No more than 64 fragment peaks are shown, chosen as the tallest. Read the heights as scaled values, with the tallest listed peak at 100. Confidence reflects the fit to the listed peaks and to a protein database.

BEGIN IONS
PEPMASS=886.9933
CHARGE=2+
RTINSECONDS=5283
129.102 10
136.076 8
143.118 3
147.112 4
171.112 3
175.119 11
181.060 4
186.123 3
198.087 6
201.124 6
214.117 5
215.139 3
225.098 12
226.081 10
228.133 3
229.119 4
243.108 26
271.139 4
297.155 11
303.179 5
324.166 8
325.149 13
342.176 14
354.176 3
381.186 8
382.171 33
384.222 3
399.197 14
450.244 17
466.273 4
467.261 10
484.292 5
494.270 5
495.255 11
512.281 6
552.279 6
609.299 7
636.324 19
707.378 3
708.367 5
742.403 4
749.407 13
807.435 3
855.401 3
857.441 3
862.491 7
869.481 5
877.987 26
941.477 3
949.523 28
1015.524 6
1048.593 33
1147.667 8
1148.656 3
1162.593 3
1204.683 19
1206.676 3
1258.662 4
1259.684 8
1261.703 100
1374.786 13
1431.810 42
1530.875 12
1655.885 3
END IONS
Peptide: QNVGIGGVVSLLWFQR
Estimated confidence: 0.99
PTMs: none; Share of listed intensity explained: 82%; Cleavages seen: 14 of 15; Protein's organism: Nasonia vitripennis; Measured neutral mass: 1771.972 Da
Interpreted peaks:
175.119 y1+
303.179 y2+
450.244 y3+
636.324 y4+
749.407 y5+
862.491 y6+
949.523 y7+
1048.593 y8+
1147.667 y9+
1204.683 y10+
1261.703 y11+
1374.786 y12+
1431.810 y13+
1530.875 y14+
243.108 b2+
342.176 b3+
399.197 b4+
512.281 b5+
225.098 b2-H2O+
226.081 b2-NH3+
324.166 b3-H2O+
325.149 b3-NH3+
381.186 b4-H2O+
382.171 b4-NH3+
494.270 b5-H2O+
495.255 b5-NH3+
552.279 b6-NH3+
609.299 b7-NH3+
707.378 b8-H2O+
708.367 b8-NH3+
807.435 b9-NH3+
877.987 precursor-H2O++
143.118 int(GI-CO)
171.112 int(GI)
186.123 int(NV-CO)
201.124 int(SL)
214.117 int(NV)
228.133 int(GIG)
271.139 int(NVG)
384.222 int(NVGI)

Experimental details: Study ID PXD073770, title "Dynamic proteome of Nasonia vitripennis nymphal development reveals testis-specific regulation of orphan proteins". organism=Nasonia vitripennis. The digestion used trypsin. For these measurements the instrument was Q Exactive HF.